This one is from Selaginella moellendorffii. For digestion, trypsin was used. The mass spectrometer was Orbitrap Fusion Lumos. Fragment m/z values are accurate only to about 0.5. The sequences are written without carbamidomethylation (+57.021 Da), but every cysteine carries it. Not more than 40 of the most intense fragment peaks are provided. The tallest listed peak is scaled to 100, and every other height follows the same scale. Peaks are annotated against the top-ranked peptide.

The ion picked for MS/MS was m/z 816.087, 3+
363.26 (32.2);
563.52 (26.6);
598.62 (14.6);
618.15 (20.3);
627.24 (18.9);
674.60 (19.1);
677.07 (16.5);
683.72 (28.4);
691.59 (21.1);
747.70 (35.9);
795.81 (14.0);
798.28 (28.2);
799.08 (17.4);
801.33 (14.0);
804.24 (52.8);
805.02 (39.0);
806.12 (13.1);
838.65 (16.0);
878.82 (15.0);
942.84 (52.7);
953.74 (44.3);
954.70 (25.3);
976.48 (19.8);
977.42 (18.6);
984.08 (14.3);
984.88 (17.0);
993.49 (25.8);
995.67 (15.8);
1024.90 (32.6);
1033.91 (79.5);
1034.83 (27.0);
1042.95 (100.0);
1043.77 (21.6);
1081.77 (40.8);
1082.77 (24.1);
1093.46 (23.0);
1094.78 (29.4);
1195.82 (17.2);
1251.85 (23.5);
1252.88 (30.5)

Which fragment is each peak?
y(3) 363.26
y(5) 563.52
y(6) 691.59
y(7) 838.65
y(8) 953.74
y(9) 1081.77
y(11) 1251.85
y(12)++ 677.07
b(10) 995.67
b(11) 1094.78
b(12) 1195.82
b(12)++ 598.62
b(13) 1252.88
b(13)++ 627.24
b(14)++ 683.72
b(15)++ 747.70
b(17)++ 878.82
b(18)++ 942.84
b(19)++ 993.49
b(20)++ 1042.95
b(21)++ 1093.46
b(20)-H2O++ 1033.91
b(13)-H2O++ or y(11)-NH3++ 618.15
b(14)-H2O++ or y(6)-NH3 674.60
y(8) isotope 954.70
y(9) isotope 1082.77

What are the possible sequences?
SHAEGLLSSLVTGLQDFQTVTDK (0.99)

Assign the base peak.
Peak at m/z 1042.95, assigned b(20)++: the first 20 residues (SHAEGLLSSLVTGLQDFQTV), charge 2+.